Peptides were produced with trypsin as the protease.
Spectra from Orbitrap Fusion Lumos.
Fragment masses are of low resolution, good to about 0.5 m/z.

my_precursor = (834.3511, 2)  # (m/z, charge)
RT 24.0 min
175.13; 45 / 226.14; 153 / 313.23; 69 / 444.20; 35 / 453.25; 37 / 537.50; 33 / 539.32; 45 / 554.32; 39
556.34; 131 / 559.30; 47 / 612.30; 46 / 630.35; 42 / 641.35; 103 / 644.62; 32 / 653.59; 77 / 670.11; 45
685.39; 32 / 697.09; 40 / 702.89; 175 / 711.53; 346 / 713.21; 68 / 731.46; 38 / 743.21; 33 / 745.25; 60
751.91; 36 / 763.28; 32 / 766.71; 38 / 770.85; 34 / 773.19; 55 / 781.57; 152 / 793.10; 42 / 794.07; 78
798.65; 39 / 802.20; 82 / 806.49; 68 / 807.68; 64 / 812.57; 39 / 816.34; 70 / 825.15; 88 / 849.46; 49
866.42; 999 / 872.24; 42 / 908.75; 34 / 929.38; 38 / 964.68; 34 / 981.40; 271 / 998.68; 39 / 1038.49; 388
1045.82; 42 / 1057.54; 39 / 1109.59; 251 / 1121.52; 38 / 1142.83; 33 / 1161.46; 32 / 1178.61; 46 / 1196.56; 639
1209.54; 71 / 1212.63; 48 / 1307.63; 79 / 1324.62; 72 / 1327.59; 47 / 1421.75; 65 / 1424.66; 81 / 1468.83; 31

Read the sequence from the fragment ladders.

The precursor at m/z 834.3511 with charge 2+ has a neutral mass of 1666.688 Da.

Starting from water plus a proton (19.018), the y series reads from the C-terminus:
y1 175.13: +156.11 = R
y3 453.25: +278.12 = a mass that would fit D + Y, or F + M, or M + M(+15.99)
y4 554.32: +101.07 = T
y5 641.35: +87.03 = S
y7 866.42: +225.07 = a mass that would fit K/Q + P
y8 981.40: +114.98 = D
y9 1038.49: +57.09 = G
y10 1109.59: +71.10 = A
y11 1196.56: +86.97 = S
y12 1324.62: +128.06 = K/Q
y13 1421.75: +97.13 = P
MH+ minus the last y ion: 245.94 = a mass that would fit D + M, or F + V, or M(+15.99) + V

b series, reading in from the N-terminus, initial value a proton (1.007):
b 559.30: +558.29 = an unread stretch
b 630.35: +71.05 = A
b 802.20: +171.85 = a mass that would fit A + T, or D + G

Partial sequence: [245.94 Da]P(K/Q)SAGD[225.07 Da]ST[278.12 Da]R.

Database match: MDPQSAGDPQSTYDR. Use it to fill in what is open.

- MD: calculated 246.067, observed 245.94
- PQ: calculated 225.111, observed 225.07
- YD: calculated 278.090, observed 278.12
Its calculated mass is 1666.689 Da, and the precursor gives 1666.688.

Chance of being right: 0.99
Annotated peaks: y1 +R 175.13 | y3 +YD 453.25 | y4 +T 554.32 | y5 +S 641.35 | y7 +PQ 866.42 | y8 +D 981.40 | y9 +G 1038.49 | y10 +A 1109.59 | y11 +S 1196.56 | y12 +Q 1324.62 | y13 +P 1421.75 | y13^2+ 711.53 | b5 559.30 | b6 +A 630.35 | b8 +GD 802.20 | y7-NH3 849.46 | y11-H2O 1178.61 | y12-NH3 1307.63 | b6-H2O 612.30 | a4 444.20 | precursor-H2O^2+ 825.15